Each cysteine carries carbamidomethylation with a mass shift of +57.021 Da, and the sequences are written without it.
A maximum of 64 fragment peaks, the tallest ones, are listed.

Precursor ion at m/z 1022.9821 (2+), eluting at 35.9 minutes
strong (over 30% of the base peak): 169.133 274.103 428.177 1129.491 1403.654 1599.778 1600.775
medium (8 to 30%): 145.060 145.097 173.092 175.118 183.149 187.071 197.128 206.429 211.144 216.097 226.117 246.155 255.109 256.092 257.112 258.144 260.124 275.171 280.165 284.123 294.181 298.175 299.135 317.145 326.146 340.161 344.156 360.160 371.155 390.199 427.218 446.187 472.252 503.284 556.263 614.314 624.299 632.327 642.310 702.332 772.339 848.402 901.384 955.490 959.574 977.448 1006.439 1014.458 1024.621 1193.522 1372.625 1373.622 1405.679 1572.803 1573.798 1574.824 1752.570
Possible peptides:
1. TASGEPVPISEESEELDQK | very strong, 99%
Modifications: none | Elemental formula: C85H137N21O37 | Theoretical neutral mass: 2043.9484 Da | Precursor mass error: +0.6 ppm | Share of listed intensity explained: 69% | From protein: Chromodomain-helicase-DNA-binding protein 1 (CHD1, O14646) | Location: 1394-1412 | Organism: Homo sapiens | Observed mass: 2043.950 Da
Fragment annotation:
  145.060 internal SG
  145.097 a2+
  169.133 internal PV-CO
  173.092 b2+
  183.149 internal PI-CO
  187.071 internal GE
  197.128 internal PV
  211.144 internal PI
  216.097 internal ASG
  256.092 internal SGE-H2O
  258.144 y2-NH3+
  260.124 b3+
  274.103 internal SGE
  275.171 y2+
  280.165 internal PIS-H2O
  284.123 internal GEP
  294.181 internal PVP
  298.175 internal PIS
  299.135 b4-H2O+
  317.145 b4+
  371.155 internal SGEP
  390.199 y3+
  427.218 internal PISE
  428.177 b5-H2O+
  446.187 b5+
  503.284 y4+
  556.263 internal PISEE
  614.314 y5-H2O+
  624.299 b7-H2O+
  632.327 y5+
  642.310 b7+
  702.332 y12++
  848.402 y7+
  977.448 y8+
  1014.458 parent-NH3++
  1193.522 y10+
  1403.654 y12+
  1599.778 y14+
  1600.775 y14+ iso1

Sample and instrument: The sample under study is from Homo sapiens. Conditions of this sample: clinical group: histologically normal; time: adult; material: monocytes; extract: basic reversed-phase peptide fractionation; method: basic reversed-phase fractionation, LTQ Orbitrap Elite; fraction: 06. Tandem mass spectra were obtained by HCD.